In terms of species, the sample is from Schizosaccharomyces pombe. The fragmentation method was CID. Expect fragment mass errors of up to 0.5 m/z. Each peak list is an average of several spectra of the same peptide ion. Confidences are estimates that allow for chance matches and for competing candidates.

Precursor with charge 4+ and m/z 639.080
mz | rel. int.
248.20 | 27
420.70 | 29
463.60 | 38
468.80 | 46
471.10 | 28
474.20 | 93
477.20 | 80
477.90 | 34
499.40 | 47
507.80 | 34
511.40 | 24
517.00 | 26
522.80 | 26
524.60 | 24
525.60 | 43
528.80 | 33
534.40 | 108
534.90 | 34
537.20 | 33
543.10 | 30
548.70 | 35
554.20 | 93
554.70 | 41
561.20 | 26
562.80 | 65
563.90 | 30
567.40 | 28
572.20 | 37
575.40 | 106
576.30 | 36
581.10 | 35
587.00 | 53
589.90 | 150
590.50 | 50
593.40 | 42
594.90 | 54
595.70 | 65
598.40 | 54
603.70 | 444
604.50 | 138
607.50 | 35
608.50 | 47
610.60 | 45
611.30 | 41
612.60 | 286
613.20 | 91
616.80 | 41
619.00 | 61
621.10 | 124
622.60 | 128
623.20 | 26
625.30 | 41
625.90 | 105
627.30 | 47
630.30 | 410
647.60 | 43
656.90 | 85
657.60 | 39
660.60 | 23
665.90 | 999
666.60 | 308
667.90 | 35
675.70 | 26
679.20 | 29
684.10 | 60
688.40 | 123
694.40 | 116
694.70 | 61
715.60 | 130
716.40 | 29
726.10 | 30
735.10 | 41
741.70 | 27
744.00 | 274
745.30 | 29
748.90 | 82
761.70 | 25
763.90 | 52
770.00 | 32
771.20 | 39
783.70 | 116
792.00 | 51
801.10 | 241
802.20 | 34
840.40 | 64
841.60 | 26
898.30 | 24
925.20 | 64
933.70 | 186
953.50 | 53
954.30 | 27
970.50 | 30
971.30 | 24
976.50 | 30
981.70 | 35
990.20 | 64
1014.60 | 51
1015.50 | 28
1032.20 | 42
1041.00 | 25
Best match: VM(ox)NHVNELNGVSTKPASAITPETK
Confidence in the match: firm
PTMs: oxidation on M2
Chemical formula: C108H181N31O38S
Explained intensity: 41%
Cleavages seen: 11 of 23
Protein's organism: Schizosaccharomyces pombe
Labelled peaks:
- 248.20: y2
- 474.20: y4
- 575.40: y5
- 688.40: y6
- 1014.60: y10
- 622.60: y12²⁺
- 665.90: y13²⁺
- 715.60: y14²⁺
- 744.00: y15²⁺
- 801.10: y16²⁺
- 840.40: b7
- 953.50: b8
- 477.20: b8²⁺
- 612.60: b11²⁺
- 933.70: b18²⁺
- 656.90: y13-H2O²⁺
- 534.40: b9²⁺ or y16³⁺
- 694.40: b6-NH3 or b20³⁺
- 576.30: y5 isotope
- 841.60: b7 isotope
- 1015.50: y10 isotope